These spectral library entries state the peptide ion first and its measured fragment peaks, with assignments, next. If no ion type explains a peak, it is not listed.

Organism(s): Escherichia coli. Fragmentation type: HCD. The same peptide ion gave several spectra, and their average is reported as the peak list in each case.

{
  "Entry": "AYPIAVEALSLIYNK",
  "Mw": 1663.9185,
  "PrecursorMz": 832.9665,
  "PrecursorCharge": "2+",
  "ms2": [[129.1022,36,"y1-H2O"],[130.0862,9,"y1-NH3"],[136.0756,43,"imm Y"],[143.1179,7,"int(AV-CO)"],[147.1127,19,"y1"],[171.1128,8,"int(AV)"],[183.1493,100,"int(PI-CO)"],[199.1804,9,"int(LI-CO)"],[201.0875,9,"int(EA)"],[207.1127,36,"a2"],[211.1441,55,"int(PI)"],[227.1754,8,"int(LI)"],[229.1184,6,"int(VE)"],[235.1071,18,"b2"],[244.1298,7,"y2-NH3"],[261.1556,23,"y2"],[282.1807,66,"int(PIA)"],[332.1600,21,"b3"],[371.1926,8,"int(AVEA)"],[381.2496,18,"int(PIAV)"],[424.2188,35,"y3"],[445.2445,6,"b4"],[488.2874,7,"a5"],[510.2914,9,"int(PIAVE)"],[516.2807,9,"b5"],[537.3037,17,"y4"],[581.3299,12,"int(PIAVEA)"],[650.3870,8,"y5"],[707.4061,7,"y13-NH3²⁺"],[715.9147,11,"y13²⁺"],[737.4205,20,"y6"],[850.5077,12,"y7"],[921.5415,20,"y8"],[1050.5847,32,"y9"],[1149.6515,23,"y10"],[1220.6884,43,"y11"],[1430.8134,8,"y13"]]
}
Conf.: 99%

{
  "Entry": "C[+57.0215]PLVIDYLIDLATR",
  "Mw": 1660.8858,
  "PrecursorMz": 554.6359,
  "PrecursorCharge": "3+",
  "ms2": [[136.0764,53,"imm Y"],[158.0932,6,"y1-NH3"],[173.0929,3,"int(AT)"],[175.1198,20,"y1"],[183.1500,4,"int(PL-CO)"],[199.1814,7,"int(LI-CO)"],[211.1451,7,"int(PL)"],[227.1764,3,"int(LI)"],[258.0918,3,"b2"],[259.1415,10,"y2-NH3"],[276.1681,9,"y2"],[300.1565,3,"int(DLA)"],[310.2140,11,"int(PLV)"],[330.1787,6,"y3-NH3"],[347.2052,27,"y3"],[371.1763,28,"b3"],[423.2983,6,"int(PLVI)"],[442.2498,6,"a4"],[460.2898,63,"y4"],[470.2452,25,"b4"],[538.3241,8,"int(PLVID)"],[557.3072,3,"y5-H2O"],[558.2921,3,"y5-NH3"],[575.3171,100,"y5"],[583.3297,8,"b5"],[680.3457,6,"b6-H2O"],[688.4016,60,"y6"],[698.3567,34,"b6"],[701.3824,3,"int(PLVIDY)"],[801.4851,7,"y7"],[833.4260,7,"a7"],[861.4212,19,"b7"],[974.5041,5,"b8"]]
}
Conf.: 99%

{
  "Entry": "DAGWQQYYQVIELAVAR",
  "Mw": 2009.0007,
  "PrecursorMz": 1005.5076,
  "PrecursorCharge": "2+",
  "ms2": [[159.0775,4,"a2"],[159.0916,86,"imm W"],[175.1189,15,"y1"],[187.0713,7,"b2"],[216.1133,13,"int(GW-CO)"],[244.0896,7,"b3"],[244.1105,19,"int(GW)"],[246.1559,19,"y2"],[257.1242,13,"int(QQ)"],[345.2242,20,"y3"],[372.1655,9,"int(GWQ)"],[402.1767,35,"a4"],[412.1601,3,"b4-H2O"],[416.2610,28,"y4"],[420.1876,4,"int(QQY)"],[430.1717,29,"b4"],[500.2247,3,"int(GWQQ)"],[529.3456,23,"y5"],[540.2201,3,"b5-H2O"],[541.2043,7,"b5-NH3"],[558.2300,17,"b5"],[658.3879,38,"y6"],[669.2642,7,"b6-NH3"],[686.2869,14,"b6"],[771.4714,50,"y7"],[781.9194,15,"y13-H2O²⁺"],[831.3422,4,"b7-H2O"],[832.3311,5,"b7-NH3"],[849.3498,14,"b7"],[870.5401,41,"y8"],[981.5772,7,"y9-NH3"],[998.5989,53,"y9"],[1012.4130,5,"b8"],[1140.4753,3,"b9"],[1161.6621,100,"y10"],[1239.5461,4,"b10"],[1324.7261,85,"y11"],[1435.7601,14,"y12-NH3"],[1452.7836,75,"y12"],[1563.8188,15,"y13-NH3"],[1580.8427,39,"y13"]]
}
Conf.: 99%

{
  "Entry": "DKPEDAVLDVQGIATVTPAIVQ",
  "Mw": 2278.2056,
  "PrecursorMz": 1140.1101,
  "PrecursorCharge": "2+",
  "ms2": [[101.0711,9,"imm Q"],[130.0502,22,"y1-NH3"],[141.1023,24,"int(PA-CO)"],[147.0767,75,"y1"],[169.0973,100,"int(PA)"],[186.0881,9,"int(QG)"],[199.1079,17,"int(TP)"],[226.1189,14,"b2-H2O"],[227.1030,10,"b2-NH3"],[228.1346,9,"y2-H2O"],[229.1186,10,"y2-NH3"],[244.1296,10,"b2"],[246.1450,62,"y2"],[270.1450,46,"int(TPA)"],[282.1813,95,"int(PAI)"],[299.1723,7,"int(QGI)"],[302.1718,8,"int(TVT)"],[342.1299,22,"int(PED)"],[355.1979,5,"int(KPE)"],[359.2295,9,"y3"],[373.2091,8,"int(ATVT)"],[381.2500,42,"int(PAIV)"],[383.2292,29,"int(TPAI)"],[400.1846,11,"int(DVQG)"],[413.1665,27,"int(PEDA)"],[512.2347,30,"int(PEDAV)"],[527.3193,84,"y5"],[585.2539,7,"b5"],[625.3192,15,"int(PEDAVL)"],[628.3691,36,"y6"],[634.3130,14,"b12²⁺"],[656.2884,10,"b6"],[727.3629,6,"a7"],[755.3578,24,"b7"],[868.4427,23,"b8"],[983.4680,32,"b9"],[1082.5382,22,"b10"],[1210.6019,17,"b11"],[1267.6191,26,"b12"],[1380.7048,20,"b13"]]
}
Conf.: 99%